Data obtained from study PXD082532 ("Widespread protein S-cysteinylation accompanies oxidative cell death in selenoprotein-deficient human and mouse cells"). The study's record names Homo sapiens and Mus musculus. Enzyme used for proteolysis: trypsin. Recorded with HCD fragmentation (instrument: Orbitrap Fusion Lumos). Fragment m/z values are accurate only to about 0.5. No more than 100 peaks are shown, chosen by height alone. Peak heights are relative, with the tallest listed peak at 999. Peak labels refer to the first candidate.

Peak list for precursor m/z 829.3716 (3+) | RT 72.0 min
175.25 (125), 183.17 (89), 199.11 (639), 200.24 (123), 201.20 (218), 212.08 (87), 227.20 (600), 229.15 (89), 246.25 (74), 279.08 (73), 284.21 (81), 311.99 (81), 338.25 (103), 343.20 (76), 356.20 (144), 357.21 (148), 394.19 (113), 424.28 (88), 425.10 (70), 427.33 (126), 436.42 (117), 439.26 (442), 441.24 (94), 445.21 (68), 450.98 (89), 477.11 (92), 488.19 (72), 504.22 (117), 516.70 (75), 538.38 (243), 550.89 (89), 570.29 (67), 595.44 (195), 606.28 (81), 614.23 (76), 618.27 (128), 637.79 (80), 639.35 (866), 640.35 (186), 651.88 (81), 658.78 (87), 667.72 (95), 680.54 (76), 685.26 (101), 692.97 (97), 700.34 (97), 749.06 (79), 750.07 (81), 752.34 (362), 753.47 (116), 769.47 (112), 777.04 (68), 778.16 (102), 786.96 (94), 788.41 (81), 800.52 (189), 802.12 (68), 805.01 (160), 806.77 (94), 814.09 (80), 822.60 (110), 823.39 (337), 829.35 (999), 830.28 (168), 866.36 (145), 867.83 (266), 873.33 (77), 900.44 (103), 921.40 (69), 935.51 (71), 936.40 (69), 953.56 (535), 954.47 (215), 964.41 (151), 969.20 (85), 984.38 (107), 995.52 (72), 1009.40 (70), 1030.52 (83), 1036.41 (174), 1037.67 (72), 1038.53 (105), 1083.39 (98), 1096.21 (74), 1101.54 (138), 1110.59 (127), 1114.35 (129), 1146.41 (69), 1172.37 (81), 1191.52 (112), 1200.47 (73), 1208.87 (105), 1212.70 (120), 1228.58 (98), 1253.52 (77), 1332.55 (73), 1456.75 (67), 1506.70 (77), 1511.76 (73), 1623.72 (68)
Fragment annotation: 175.25 y1 +R | 439.26 y3 +TY | 538.38 y4 +V | 639.35 y5 +T | 752.34 y6 +I | 866.36 y7 +N | 953.56 y8 +S | 550.89 y9^2+ +M[Oxidation] | 1228.58 y10 +Q | 1456.75 y11 +C[Nethylmaleimide] | 227.20 b2 +LI | 356.20 b3 +E | 427.33 b4 +A | 867.83 b14^2+ | 935.51 y8-H2O | 777.04 y12-H2O^2+ | 802.12 b13-H2O^2+ | 199.11 a2 | 338.25 y2 or b3-H2O | 1030.52 b9 or y16^2+ | 823.39 precursor-H2O^3+ | 640.35 y5 isotope | 753.47 y6 isotope | 954.47 y8 isotope
Proposed peptides:
1) LIEAEDNMNC[Nethylmaleimide]QM[Oxidation]SNITVTYR | 85%
2) LIEAEDNM[Oxidation]NC[Nethylmaleimide]QMSNITVTYR | 15%
Formula: C102H164N28O38S3 | Monoisotopic mass: 2485.0923 Da | Bond coverage: 13 of 19 | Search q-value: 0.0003 | Neutral mass: 2485.093 Da | Order not fixed by the main ion series: E5-N9, T18-Y19